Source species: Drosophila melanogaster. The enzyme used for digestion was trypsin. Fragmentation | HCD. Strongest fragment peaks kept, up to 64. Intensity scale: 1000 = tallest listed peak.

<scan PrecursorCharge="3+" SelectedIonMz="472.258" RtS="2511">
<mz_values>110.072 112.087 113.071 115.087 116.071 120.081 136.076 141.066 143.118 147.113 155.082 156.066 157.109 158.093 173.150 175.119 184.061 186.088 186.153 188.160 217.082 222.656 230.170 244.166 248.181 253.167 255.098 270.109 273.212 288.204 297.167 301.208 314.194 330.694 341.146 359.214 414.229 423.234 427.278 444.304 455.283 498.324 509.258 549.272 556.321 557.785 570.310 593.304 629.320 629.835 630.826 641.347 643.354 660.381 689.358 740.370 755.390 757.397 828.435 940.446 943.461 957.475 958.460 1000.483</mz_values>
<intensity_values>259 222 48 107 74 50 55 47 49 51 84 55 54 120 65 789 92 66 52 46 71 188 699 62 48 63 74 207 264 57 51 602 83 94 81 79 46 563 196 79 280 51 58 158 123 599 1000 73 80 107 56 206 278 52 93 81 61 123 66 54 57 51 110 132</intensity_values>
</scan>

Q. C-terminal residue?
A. R = arginine.

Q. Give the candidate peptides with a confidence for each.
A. (+229.16)-APGDANSELRR (confidence 0.99)

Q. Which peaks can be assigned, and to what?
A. 570.310 = b4, 175.119 = y1, 230.170 = cleaved tag, 301.208 = b1, 557.785 = y10^2, 423.234 = y7^2, 455.283 = b3, 643.354 = y5-NH3, 273.212 = a1, 112.087 = imm(R-NH3), 270.109 = internal-PGD, 641.347 = b5, 222.656 = y3^2, 549.272 = y10-NH3^2, 1000.483 = y9-NH3, 556.321 = y4-NH3, 757.397 = y6-NH3, 158.093 = y1-NH3, 330.694 = y5^2, 155.082 = internal-PG, 314.194 = y2-NH3, 341.146 = internal-PGDA, 444.304 = y3, 217.082 = internal-SE, 186.088 = internal-AN, 828.435 = y7-NH3, 755.390 = b6, 509.258 = y9^2, 943.461 = y8-NH3, 157.109 = y1-H2O, 660.381 = y5, 414.229 = y7-H2O^2

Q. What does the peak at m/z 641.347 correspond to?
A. The peak at m/z 641.347 is assigned to b5, which represents the first 5 residues (APGDA), charge 1+.

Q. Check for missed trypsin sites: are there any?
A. The chain stayed uncut after R10, which makes 1.